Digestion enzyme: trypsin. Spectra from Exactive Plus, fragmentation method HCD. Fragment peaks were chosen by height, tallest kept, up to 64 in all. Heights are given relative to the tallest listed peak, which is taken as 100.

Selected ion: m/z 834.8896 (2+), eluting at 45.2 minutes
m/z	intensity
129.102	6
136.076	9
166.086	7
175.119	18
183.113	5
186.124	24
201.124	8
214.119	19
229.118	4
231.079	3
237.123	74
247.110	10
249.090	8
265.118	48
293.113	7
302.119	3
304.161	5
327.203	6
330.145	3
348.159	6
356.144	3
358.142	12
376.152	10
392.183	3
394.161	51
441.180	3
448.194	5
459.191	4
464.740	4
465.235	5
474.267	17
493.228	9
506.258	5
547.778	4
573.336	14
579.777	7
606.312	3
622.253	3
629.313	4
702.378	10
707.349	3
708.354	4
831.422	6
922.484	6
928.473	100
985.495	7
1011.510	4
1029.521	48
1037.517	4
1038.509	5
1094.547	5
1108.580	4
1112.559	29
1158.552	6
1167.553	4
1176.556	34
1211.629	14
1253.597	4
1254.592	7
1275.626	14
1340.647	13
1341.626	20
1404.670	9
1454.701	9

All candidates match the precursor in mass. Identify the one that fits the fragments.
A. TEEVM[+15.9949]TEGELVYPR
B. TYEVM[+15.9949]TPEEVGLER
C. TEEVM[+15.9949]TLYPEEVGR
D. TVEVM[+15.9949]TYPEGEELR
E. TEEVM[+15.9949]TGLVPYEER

Option B. Matches (b and y ions) = 1 for A, 15 for B, 1 for C, 2 for D and 2 for E.

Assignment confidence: 99%
Ions assigned: y1 = 175.119, y2 = 304.161, y4 = 474.267, y5 = 573.336, y6 = 702.378, y7 = 831.422, y8 = 928.473, y8^2 = 464.740, y9 = 1029.521, y10 = 1176.556, y11 = 1275.626, y12 = 1404.670, b2 = 265.118, b3 = 394.161, b4 = 493.228, y9-18 = 1011.510, y9-18^2 = 506.258, y10-64 = 1112.559, y10-18 = 1158.552, y10-18^2 = 579.777, y11-64 = 1211.629, y11-18^2 = 629.313, b2-18 = 247.110, b3-18 = 376.152, b5-18 = 622.253, a2 = 237.123, a4 = 465.235, EV-28 internal = 201.124, EV internal = 229.118, M[+15.9949]T-18 internal = 231.079, M[+15.9949]T internal = 249.090, YE internal = 293.113, VM[+15.9949]T internal = 348.159, PEE internal = 356.144, YEV internal = 392.183, Imm-Y = 136.076